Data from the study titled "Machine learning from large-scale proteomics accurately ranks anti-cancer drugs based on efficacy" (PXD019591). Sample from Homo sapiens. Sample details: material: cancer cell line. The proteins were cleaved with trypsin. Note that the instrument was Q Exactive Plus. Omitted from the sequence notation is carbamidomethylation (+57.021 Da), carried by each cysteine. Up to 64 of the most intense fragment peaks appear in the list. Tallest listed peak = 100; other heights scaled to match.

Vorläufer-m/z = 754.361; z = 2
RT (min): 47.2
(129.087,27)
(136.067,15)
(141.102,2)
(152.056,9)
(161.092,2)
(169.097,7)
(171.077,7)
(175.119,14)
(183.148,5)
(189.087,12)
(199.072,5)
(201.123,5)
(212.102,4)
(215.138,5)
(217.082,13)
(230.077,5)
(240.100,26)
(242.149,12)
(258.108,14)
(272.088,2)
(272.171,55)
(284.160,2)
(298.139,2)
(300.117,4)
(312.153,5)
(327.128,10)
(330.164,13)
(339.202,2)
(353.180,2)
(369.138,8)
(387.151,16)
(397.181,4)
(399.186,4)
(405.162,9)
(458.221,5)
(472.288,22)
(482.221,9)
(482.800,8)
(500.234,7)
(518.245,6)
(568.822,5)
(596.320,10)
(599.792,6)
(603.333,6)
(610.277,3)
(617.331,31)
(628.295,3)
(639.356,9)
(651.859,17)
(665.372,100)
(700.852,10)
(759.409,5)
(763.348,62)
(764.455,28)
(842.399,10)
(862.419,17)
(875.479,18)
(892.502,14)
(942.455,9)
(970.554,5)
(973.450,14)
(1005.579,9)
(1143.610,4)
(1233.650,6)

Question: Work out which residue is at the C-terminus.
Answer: Arginine [R].

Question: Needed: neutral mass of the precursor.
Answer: M = (m/z − 1.00728) × 2 = 1506.707 Da.

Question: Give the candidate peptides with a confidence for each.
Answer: STSELQVPINS[Phospho]PR
Confidence in the match: firm

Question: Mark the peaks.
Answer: y(6)-H3PO4+ (665.372), y(6)+ (763.348), y(2)+ (272.171), y(7)+ (862.419), b(4)-H2O+ (387.151), y(8)-H3PO4+ (892.502), y(1)+ (175.119), y(8)-NH3+ (973.450), b(3)-H2O+ (258.108), int. SE (217.082), int. SEL (330.164), int. LQ (242.149), b(2)+ (189.087), y(9)-H3PO4+ (1005.579), b(4)+ (405.162), b(5)-H2O+ (500.234), b(2)-H2O+ (171.077), b(5)+ (518.245), int. SE-H2O (199.072), int. SEL-H2O (312.153), int. SELQ (458.221), b(6)-H2O+ (628.295), a(2)+ (161.092)

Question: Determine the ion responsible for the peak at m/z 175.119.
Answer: The ion y(1)+ gives the peak at m/z 175.119; it corresponds to the last residue (R), charge 1+.

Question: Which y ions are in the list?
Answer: y1, y2, y6 and y7.

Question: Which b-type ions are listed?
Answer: b2, b4 and b5.

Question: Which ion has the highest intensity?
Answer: The annotation at m/z 665.372 is y(6)-H3PO4+, which stands for the last 6 residues (PINSPR), charge 1+ after loss of phosphoric acid.